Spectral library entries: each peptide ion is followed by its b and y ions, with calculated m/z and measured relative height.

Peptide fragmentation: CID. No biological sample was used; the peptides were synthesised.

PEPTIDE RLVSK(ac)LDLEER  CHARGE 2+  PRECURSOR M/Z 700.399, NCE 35
304.162;31 [y2+]
369.261;2 [b3+]
456.293;1 [b4+]
546.288;80 [y4+]
626.398;4 [b5+]
661.315;4 [y5+]
739.482;6 [b6+]
774.399;2 [y6+]
854.509;100 [b7+]
944.505;2 [y7+]
967.594;9 [b8+]
1031.537;4 [y8+]
1096.636;55 [b9+]
1130.605;5 [y9+]
1225.679;22 [b10+]
1243.689;10 [y10+]

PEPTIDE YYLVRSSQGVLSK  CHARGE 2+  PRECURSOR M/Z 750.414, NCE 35
234.145;17 [y2+]
327.134;17 [b2+]
347.229;28 [y3+]
440.218;10 [b3+]
446.297;4 [y4+]
481.275;3 [y9++]
499.259;2 [b8++]
503.319;15 [y5+]
527.769;9 [b9++]
530.809;6 [y10++]
539.286;2 [b4+]
577.304;4 [b10++]
587.351;18 [y11++]
631.377;4 [y6+]
633.846;3 [b11++]
668.883;9 [y12++]
677.362;5 [b12++]
695.388;18 [b5+]
718.409;12 [y7+]
782.420;6 [b6+]
805.441;17 [y8+]
869.452;10 [b7+]
961.543;20 [y9+]
997.510;29 [b8+]
1054.532;28 [b9+]
1060.611;14 [y10+]
1153.600;100 [b10+]
1173.695;15 [y11+]
1266.684;97 [b11+]
1336.758;6 [y12+]
1353.716;33 [b12+]

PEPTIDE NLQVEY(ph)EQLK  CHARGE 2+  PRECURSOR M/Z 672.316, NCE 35
228.134;10 [b2+]
260.197;2 [y2+]
356.193;36 [b3+]
388.255;2 [y3+]
445.189;7 [y6++]
455.261;26 [b4+]
494.723;2 [y7++]
517.298;9 [y4+]
558.752;41 [y8++]
584.304;9 [b5+]
615.294;16 [y9++]
760.328;30 [y5+]
827.333;3 [b6+]
889.370;69 [y6+]
956.376;2 [b7+]
988.439;100 [y7+]
1084.435;4 [b8+]
1116.497;6 [y8+]
1197.519;8 [b9+]

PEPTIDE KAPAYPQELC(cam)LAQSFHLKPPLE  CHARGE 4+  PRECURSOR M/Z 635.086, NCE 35
368.229;2 [b4+]
378.706;4 [b7++]
417.248;2 [y7++]
443.227;19 [b8++]
455.250;7 [y4+]
460.594;2 [y12+++]
490.782;6 [y8++]
499.769;19 [b9++]
513.938;20 [y13+++]
531.293;29 [b5+]
534.298;6 [y9++]
551.632;19 [y14+++]
579.784;17 [b10++]
583.345;4 [y5+]
594.647;3 [y15+++]
598.327;8 [y10++]
614.638;2 [b16+++]
628.345;2 [b6+]
669.684;49 [y17+++]
671.845;3 [b12++]
690.388;21 [y12++]
696.429;2 [y6+]
724.038;5 [y18+++]
735.874;2 [b13++]
756.404;5 [b7+]
759.733;2 [b20+++]
770.403;100 [y13++]
780.068;13 [y20+++]
797.428;12 [b21+++]
803.747;3 [y21+++]
826.945;32 [y14++]
833.488;2 [y7+]
852.924;2 [b15++]
885.446;12 [b8+]
891.466;24 [y15++]
955.496;3 [y16++]
998.531;3 [b9+]

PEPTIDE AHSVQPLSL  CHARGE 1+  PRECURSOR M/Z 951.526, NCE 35
296.135;4 [b3+]
332.218;2 [y3+]
395.204;4 [b4+]
429.271;33 [y4+]
523.262;100 [b5+]
557.329;20 [y5+]
620.315;5 [b6+]
656.398;4 [y6+]
733.399;43 [b7+]
743.430;7 [y7+]
820.431;55 [b8+]
880.489;3 [y8+]

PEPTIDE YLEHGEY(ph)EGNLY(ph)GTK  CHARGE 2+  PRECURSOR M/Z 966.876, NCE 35
305.182;7 [y3+]
406.197;2 [b3+]
416.684;3 [y7++]
481.205;1 [y8++]
486.679;5 [b7++]
543.256;26 [b4+]
548.212;19 [y4+]
551.200;7 [b8++]
600.278;12 [b5+]
602.720;1 [y9++]
636.732;9 [b10++]
661.296;21 [y5+]
667.241;5 [y10++]
693.274;10 [b11++]
729.320;20 [b6+]
764.281;100 [y12++]
775.339;5 [y6+]
814.789;7 [b12++]
828.803;12 [y13++]
832.360;40 [y7+]
843.300;10 [b13++]
885.345;23 [y14++]
893.823;22 [b14++]
972.350;5 [b7+]
1101.392;33 [b8+]
1158.414;8 [b9+]
1204.432;35 [y9+]
1272.457;26 [b10+]
1333.475;6 [y10+]
1385.541;28 [b11+]
1390.496;75 [y11+]
1527.555;9 [y12+]
1628.571;28 [b12+]
1685.592;5 [b13+]
1769.682;4 [y14+]
1786.640;6 [b14+]

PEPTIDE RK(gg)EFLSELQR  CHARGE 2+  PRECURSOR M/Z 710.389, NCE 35
303.178;7 [y2+]
373.214;2 [y6++]
399.246;12 [b2+]
416.262;68 [y3+]
438.240;3 [b6++]
446.748;5 [y7++]
502.762;64 [b7++]
511.269;9 [y8++]
528.289;27 [b3+]
545.304;10 [y4+]
559.304;8 [b8++]
623.333;7 [b9++]
632.336;56 [y5+]
675.357;29 [b4+]
745.420;26 [y6+]
788.441;34 [b5+]
875.473;14 [b6+]
892.489;45 [y7+]
1004.516;100 [b7+]
1021.531;22 [y8+]
1117.600;30 [b8+]
1245.659;49 [b9+]
1263.669;28 [y9+]

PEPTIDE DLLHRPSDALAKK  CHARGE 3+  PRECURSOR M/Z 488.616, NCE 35
147.113;5 [y1+]
229.118;32 [b2+]
230.168;4 [y4++]
240.134;1 [b4++]
265.687;1 [y5++]
275.208;3 [y2+]
318.185;6 [b5++]
342.202;6 [b3+]
346.245;3 [y3+]
366.711;2 [b6++]
410.227;3 [b7++]
415.243;11 [y8++]
459.329;5 [y4+]
467.741;24 [b8++]
479.261;36 [b4+]
493.293;3 [y9++]
503.259;11 [b9++]
530.366;10 [y5+]
559.801;23 [b10++]
561.823;69 [y10++]
595.320;45 [b11++]
618.365;100 [y11++]
635.362;9 [b5+]
645.393;4 [y6+]
659.367;70 [b12++]
674.907;2 [y12++]
732.415;2 [b6+]
819.447;1 [b7+]
829.478;8 [y8+]
934.474;3 [b8+]
1005.511;2 [b9+]
1118.595;4 [b10+]
1189.632;8 [b11+]

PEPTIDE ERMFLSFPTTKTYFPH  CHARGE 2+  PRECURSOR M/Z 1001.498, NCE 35
400.198;5 [y3+]
417.191;2 [b3+]
563.261;6 [y4+]
564.260;4 [b4+]
664.309;8 [y5+]
677.344;13 [b5+]
719.872;3 [y12++]
764.376;14 [b6+]
792.404;9 [y6+]
793.406;4 [y13++]
801.903;4 [b13++]
875.437;16 [b14++]
893.452;22 [y7+]
911.444;68 [b7+]
923.963;40 [b15++]
936.977;32 [y15++]
994.499;2 [y8+]
1008.497;2 [b8+]
1091.552;34 [y9+]
1109.545;9 [b9+]
1210.593;12 [b10+]
1238.620;8 [y10+]
1325.652;6 [y11+]
1338.688;23 [b11+]
1438.737;2 [y12+]
1439.735;7 [b12+]
1585.805;4 [y13+]
1602.798;25 [b13+]
1716.845;3 [y14+]
1749.867;100 [b14+]

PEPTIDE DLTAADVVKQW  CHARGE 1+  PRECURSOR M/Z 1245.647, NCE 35
401.203;1 [b4+]
461.251;12 [y3+]
472.240;5 [b5+]
560.319;9 [y4+]
587.267;7 [b6+]
659.388;6 [y5+]
686.336;25 [b7+]
774.414;4 [y6+]
785.404;27 [b8+]
845.452;2 [y7+]
913.499;4 [b9+]
916.489;3 [y8+]
1017.536;5 [y9+]
1041.557;100 [b10+]
1130.620;7 [y10+]